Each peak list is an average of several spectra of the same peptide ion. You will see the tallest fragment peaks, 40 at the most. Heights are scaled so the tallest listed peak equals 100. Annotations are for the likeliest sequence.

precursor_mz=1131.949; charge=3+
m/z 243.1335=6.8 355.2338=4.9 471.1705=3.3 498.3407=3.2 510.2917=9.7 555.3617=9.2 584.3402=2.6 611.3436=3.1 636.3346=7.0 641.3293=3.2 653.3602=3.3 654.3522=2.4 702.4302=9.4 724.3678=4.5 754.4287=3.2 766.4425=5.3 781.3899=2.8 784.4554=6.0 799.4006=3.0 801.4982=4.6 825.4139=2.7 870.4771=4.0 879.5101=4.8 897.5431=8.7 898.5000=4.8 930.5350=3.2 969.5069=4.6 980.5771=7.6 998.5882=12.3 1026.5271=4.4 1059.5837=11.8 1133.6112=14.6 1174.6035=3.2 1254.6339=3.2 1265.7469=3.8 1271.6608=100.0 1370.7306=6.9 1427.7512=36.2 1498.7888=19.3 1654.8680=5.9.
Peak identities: 498.34 -> y4 | 555.36 -> y5 | 702.43 -> y6 | 801.50 -> y7 | 930.54 -> y8 | 1059.58 -> y9 | 1174.60 -> y10 | 1271.66 -> y11 | 636.33 -> y11++ | 1370.73 -> y12 | 1427.75 -> y13 | 1498.79 -> y14 | 1654.87 -> y16 | 355.23 -> b3 | 584.34 -> b6 | 784.46 -> b8 | 897.54 -> b9 | 998.59 -> b10 | 1265.75 -> b13 | 1254.63 -> y11-NH3 | 653.36 -> b7-H2O | 766.44 -> b8-H2O | 980.58 -> b10-H2O | 243.13 -> int IE | 471.17 -> int PDEE | 510.29 -> int PGIIE | 641.33 -> int PGIIEM | 654.35 -> b7-H2O 13C
Best hit: LLQAGTSLLTPGIIEMTGVAGVPDEEVFGPLLR, firm
PTMs: none
Explained intensity: 84%

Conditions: The sample is from Escherichia coli. The fragments were produced by HCD.